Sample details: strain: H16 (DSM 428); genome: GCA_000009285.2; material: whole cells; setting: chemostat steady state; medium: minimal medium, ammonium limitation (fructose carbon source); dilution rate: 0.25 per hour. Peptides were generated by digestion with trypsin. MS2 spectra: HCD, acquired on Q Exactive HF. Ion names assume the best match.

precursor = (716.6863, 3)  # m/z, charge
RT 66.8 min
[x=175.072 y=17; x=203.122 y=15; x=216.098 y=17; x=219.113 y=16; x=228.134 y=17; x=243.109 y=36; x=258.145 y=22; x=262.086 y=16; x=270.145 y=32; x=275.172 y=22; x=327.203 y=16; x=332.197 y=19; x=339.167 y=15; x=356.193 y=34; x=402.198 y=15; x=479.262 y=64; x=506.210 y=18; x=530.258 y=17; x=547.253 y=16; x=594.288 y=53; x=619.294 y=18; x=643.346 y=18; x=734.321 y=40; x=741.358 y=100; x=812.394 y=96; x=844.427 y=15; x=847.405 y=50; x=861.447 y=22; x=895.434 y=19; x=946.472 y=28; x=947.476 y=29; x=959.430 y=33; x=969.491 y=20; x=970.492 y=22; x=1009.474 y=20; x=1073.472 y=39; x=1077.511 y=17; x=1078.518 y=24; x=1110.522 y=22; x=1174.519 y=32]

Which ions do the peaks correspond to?
275.17 → y2
479.26 → y4
594.29 → y5
741.36 → y6
812.39 → y7
959.43 → y8
1073.47 → y9
1174.52 → y10
175.07 → b2
402.20 → b4
530.26 → b5
643.35 → b6
861.45 → b8
258.15 → y2-NH3
895.43 → y8-CH4SO
1009.47 → y9-CH4SO
1110.52 → y10-CH4SO
270.15 → b3-H2O
844.43 → b8-NH3
216.10 → internal-TN
219.11 → internal-FA
228.13 → internal-LN
243.11 → internal-NQ
262.09 → internal-NM(ox)
332.20 → internal-LFA
356.19 → internal-LNQ

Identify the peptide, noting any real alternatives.
1) SSLNQLFALTNM(ox)AFDGFQK (prob. 99%)
Looks chimeric with: VVQLGDEVEVMVLDIDEDK (3+, m/z 715.69): b3 327.20, y4 506.21, y5 619.29, y6 734.32, y7 847.41, y8 946.47, b9 969.49, y9 1077.51